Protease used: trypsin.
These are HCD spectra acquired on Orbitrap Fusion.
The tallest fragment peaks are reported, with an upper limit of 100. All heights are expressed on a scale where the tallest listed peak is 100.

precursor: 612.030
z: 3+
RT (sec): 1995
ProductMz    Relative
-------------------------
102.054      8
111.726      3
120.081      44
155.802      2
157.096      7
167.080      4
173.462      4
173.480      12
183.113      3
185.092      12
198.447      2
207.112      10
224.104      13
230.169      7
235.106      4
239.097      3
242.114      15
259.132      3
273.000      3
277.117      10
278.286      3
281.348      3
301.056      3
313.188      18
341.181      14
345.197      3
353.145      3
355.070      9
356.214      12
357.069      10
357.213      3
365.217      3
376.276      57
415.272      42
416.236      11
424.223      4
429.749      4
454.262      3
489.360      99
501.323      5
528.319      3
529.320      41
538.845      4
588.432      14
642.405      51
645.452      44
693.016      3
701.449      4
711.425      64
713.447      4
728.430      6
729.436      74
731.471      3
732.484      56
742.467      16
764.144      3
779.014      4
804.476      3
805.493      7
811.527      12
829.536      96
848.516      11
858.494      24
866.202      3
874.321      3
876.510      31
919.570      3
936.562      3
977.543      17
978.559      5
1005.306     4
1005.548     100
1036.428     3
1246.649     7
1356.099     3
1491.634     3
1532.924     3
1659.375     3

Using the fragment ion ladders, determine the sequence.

Neutral mass 1833.068 Da (precursor m/z 612.030, 3+).

y ions in order from the C-terminus, measured from water plus a proton (19.018):
y1 376.276: +357.258 = K(+229.16)
y2 489.360: +113.084 = L/I
y3 588.432: +99.072 = V
y4 645.452: +57.020 = G
y5 732.484: +87.032 = S
y6 829.536: +97.052 = P
How far from the last y ion to MH+? 1004.54 = unidentified residues

b series, reading in from the N-terminus, initial value a proton (1.007):
b1 345.197: +344.190 = D with the terminal +229.16
b2 416.236: +71.039 = A
b3 529.320: +113.084 = L/I
b4 642.405: +113.085 = L/I
b5 729.436: +87.031 = S
b6 876.510: +147.074 = F
b7 1005.548: +129.038 = E
b? 1246.649: +241.101 = unidentified residues
Spacing between the final b ion and MH+ minus water: 569.42 = unidentified residues

With a calculated mass of 1833.065 Da, (+229.16)-DALLSFEPSGVLK(+229.16) is the matched peptide. The steps do not tell L from I, so the letters chosen there are not shown by the ladders.

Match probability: 99%
Peak annotations:
mz,ion
376.276,y1
489.360,y2
588.432,y3
645.452,y4
732.484,y5
829.536,y6
415.272,y6(2+)
345.197,b1
416.236,b2
529.320,b3
642.405,b4
729.436,b5
876.510,b6
1005.548,b7
1246.649,b10
811.527,y6-H2O
711.425,b5-H2O
858.494,b6-H2O
501.323,a3
848.516,a6
157.096,internal GV
167.080,internal PS-H2O
185.092,internal PS
207.112,internal SF-CO
224.104,internal PSG-H2O
235.106,internal SF
242.114,internal PSG
277.117,internal FE
341.181,internal PSGV
357.213,internal SGVL
102.054,immonium E
120.081,immonium F
230.169,whole tag